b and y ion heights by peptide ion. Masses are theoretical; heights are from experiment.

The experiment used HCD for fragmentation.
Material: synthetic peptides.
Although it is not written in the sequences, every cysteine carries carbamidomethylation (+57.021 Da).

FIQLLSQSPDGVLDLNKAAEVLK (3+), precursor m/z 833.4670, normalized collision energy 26
147.113 | 23 y1+
261.160 | 117 b2+
389.218 | 255 b3+
502.302 | 207 b4+
615.386 | 91 b5+
685.406 | 24 y13++
702.419 | 36 b6+
791.446 | 317 y15++
834.962 | 339 y16++
898.991 | 122 y17++
942.507 | 999 y18++
999.049 | 496 y19++
1055.591 | 240 y20++
1119.621 | 149 y21++
1120.102 | 69 b21++
1213.715 | 27 y11+

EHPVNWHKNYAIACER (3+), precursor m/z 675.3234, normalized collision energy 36
175.119 | 260 y1+
267.109 | 999 b2+
304.162 | 38 y2+
364.162 | 99 b3+
464.192 | 48 y3+
535.229 | 223 y4+
562.779 | 40 y9++
631.309 | 103 y10++
648.313 | 220 y5+
719.350 | 283 y6+
724.349 | 40 y11++
781.370 | 124 y12++
830.904 | 81 y13++
879.431 | 404 y14++
882.414 | 407 y7+
996.457 | 659 y8+
1124.552 | 422 y9+
1261.611 | 254 y10+
1447.690 | 26 y11+

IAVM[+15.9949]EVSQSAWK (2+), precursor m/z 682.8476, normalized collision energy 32
147.113 | 312 y1+
185.128 | 906 b2+
284.197 | 252 b3+
333.192 | 349 y2+
404.229 | 163 y3+
431.232 | 90 b4+
491.261 | 316 y4+
541.253 | 333 y9++
560.275 | 88 b5+
590.787 | 237 y10++
619.320 | 126 y5+
659.343 | 62 b6+
706.352 | 999 y6+
805.420 | 598 y7+
934.463 | 954 y8+
961.466 | 23 b9+
1081.498 | 647 y9+
1180.567 | 185 y10+
1251.604 | 126 y11+

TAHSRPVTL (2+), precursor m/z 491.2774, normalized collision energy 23
132.102 | 19 y1+
173.092 | 37 b2+
233.150 | 54 y2+
310.151 | 122 b3+
375.206 | 73 b7++
397.183 | 12 b4+
405.235 | 999 y7++
425.730 | 169 b8++
429.271 | 40 y4+
440.754 | 83 y8++
553.284 | 47 b5+
585.372 | 24 y5+
672.404 | 205 y6+
749.405 | 49 b7+
809.463 | 92 y7+
850.453 | 15 b8+

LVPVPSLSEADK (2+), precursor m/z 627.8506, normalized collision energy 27
147.113 | 6 y1+
213.160 | 121 b2+
262.140 | 1 y2+
310.213 | 26 b3+
333.177 | 6 y3+
409.281 | 12 b4+
423.714 | 477 y8++
462.219 | 4 y4+
473.248 | 20 y9++
521.774 | 412 y10++
549.251 | 18 y5+
571.309 | 15 y11++
662.336 | 13 y6+
749.368 | 21 y7+
846.420 | 999 y8+
945.489 | 22 y9+
1042.542 | 361 y10+

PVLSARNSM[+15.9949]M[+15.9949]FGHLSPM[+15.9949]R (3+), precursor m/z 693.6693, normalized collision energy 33
175.119 | 378 y1+
197.128 | 999 b2+
310.213 | 184 b3+
378.695 | 279 y6++
419.207 | 235 y3+
480.740 | 105 y8++
486.750 | 102 b9++
506.239 | 478 y4+
560.268 | 82 b10++
619.323 | 380 y5+
730.842 | 230 b13++
738.426 | 71 b7+
756.382 | 130 y6+
787.384 | 86 b14++
813.404 | 181 y7+
825.458 | 69 b8+
885.398 | 244 y15++
941.940 | 336 y16++
960.472 | 97 y8+
972.493 | 87 b9+

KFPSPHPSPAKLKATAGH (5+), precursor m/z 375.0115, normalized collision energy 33
142.571 | 5 y3++
156.077 | 999 y1+
193.095 | 27 y4++
213.098 | 443 y2+
228.614 | 5 y5++
276.171 | 79 b2+
284.135 | 302 y3+
292.661 | 84 y6++
331.866 | 55 y10+++
347.687 | 46 b6++
349.203 | 77 y7++
373.223 | 18 b3+
385.183 | 218 y4+
392.217 | 33 b11+++
393.228 | 95 y12+++
396.214 | 9 b7++
413.251 | 127 y8++
438.914 | 104 y13+++
439.730 | 131 b8++
448.769 | 75 y9++
456.220 | 310 y5+
460.255 | 53 b4+
471.265 | 35 y14+++
497.296 | 359 y10++
500.276 | 30 y15+++
532.627 | 19 y16+++
540.812 | 139 y11++
557.308 | 17 b5+
584.315 | 190 y6+
589.338 | 142 y12++
657.867 | 18 y13++
694.367 | 21 b6+
697.399 | 119 y7+
706.394 | 6 y14++
825.494 | 34 y8+
896.531 | 22 y9+
993.584 | 21 y10+
1080.616 | 8 y11+
1177.669 | 13 y12+